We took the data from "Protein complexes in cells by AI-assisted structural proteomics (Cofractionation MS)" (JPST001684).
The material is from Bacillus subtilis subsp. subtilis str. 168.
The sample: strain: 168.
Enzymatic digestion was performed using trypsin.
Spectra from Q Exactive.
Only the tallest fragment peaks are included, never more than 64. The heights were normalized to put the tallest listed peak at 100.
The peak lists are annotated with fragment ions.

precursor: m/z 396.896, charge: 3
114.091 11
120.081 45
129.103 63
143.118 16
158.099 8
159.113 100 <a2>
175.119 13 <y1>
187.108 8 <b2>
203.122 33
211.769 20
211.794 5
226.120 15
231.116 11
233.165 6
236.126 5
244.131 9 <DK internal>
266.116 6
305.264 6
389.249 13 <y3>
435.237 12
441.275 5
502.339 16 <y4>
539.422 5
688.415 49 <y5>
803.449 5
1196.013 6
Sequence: SVADKWILTR - secure, 99%
Modifications: none; Formula: C54H89N15O15; Monoisotopic mass: 1187.6663 Da; Bond coverage: 5 of 9; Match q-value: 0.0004; Taxon: Bacillus subtilis; Precursor neutral mass: 1187.666 Da; Stretches of unproven order: S1-V2, A3-K5, L8-T9